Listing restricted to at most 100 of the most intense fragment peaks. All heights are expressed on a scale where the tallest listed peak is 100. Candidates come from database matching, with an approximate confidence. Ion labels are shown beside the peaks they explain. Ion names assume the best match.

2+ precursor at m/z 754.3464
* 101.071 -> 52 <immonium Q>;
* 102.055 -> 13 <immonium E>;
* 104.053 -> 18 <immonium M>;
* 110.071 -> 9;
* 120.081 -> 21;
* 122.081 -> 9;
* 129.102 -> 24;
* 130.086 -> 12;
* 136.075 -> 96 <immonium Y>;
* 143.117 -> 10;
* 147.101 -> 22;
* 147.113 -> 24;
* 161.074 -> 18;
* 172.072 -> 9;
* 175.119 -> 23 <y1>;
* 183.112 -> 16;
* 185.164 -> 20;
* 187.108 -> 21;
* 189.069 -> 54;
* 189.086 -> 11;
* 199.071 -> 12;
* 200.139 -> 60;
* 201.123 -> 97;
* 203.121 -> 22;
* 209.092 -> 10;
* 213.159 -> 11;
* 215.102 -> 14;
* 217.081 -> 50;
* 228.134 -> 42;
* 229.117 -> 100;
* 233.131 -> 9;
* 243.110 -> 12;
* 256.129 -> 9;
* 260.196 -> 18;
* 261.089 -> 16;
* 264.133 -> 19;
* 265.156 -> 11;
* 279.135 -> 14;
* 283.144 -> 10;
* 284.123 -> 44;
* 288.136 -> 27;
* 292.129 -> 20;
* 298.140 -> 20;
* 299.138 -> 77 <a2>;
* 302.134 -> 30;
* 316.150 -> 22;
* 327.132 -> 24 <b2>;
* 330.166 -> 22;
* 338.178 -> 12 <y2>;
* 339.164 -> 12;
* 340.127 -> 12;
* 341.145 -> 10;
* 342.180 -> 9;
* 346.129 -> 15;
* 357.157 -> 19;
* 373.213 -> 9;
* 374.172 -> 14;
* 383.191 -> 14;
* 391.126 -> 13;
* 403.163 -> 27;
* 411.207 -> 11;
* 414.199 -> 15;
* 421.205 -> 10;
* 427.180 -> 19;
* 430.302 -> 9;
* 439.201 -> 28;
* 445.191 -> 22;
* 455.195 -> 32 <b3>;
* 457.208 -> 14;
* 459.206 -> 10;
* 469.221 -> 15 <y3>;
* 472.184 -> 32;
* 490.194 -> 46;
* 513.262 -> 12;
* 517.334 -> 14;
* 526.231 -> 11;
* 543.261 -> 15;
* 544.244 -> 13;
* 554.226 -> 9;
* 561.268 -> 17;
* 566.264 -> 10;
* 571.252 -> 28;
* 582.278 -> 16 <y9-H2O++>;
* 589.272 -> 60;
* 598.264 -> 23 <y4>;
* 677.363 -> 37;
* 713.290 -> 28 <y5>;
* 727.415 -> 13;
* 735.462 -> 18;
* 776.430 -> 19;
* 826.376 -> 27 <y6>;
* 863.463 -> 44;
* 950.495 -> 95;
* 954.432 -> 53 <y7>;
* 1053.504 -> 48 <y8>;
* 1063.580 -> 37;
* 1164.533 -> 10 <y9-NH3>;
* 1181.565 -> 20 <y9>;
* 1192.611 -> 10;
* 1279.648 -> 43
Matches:
1) YYQVQIDEMYR, probability 0.99
Formula: C68H98N16O21S; Calculated monoisotopic mass: 1506.6813 Da; Mass error: -2.0 ppm; Explained intensity: 24%; Bonds covered: 9 of 10; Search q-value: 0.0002
Probably co-isolated: VESELSSVC[+57.0215]SGILK/2 at m/z 754.39, with y1 147.113, b2 229.117, y2 260.196, b3 316.150, y4 430.302, b4 445.191, y5 517.334, y6 677.363, y7 776.430, y8 863.463, y9 950.495, y10 1063.580, y12 1279.648

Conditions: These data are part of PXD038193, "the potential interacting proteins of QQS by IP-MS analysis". Organism: Arabidopsis thaliana. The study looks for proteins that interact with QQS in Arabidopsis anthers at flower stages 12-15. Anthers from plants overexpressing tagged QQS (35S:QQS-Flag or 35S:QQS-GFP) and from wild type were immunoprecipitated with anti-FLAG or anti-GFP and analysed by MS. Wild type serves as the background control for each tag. The sample: material: anthers; time: flower stage 12-15; genotype: QQS overexpression (35S:QQS-GFP); extract: anti-GFP immunoprecipitation. Digestion enzyme: trypsin. The mass spectrometer used was LTQ, with HCD as the fragmentation method.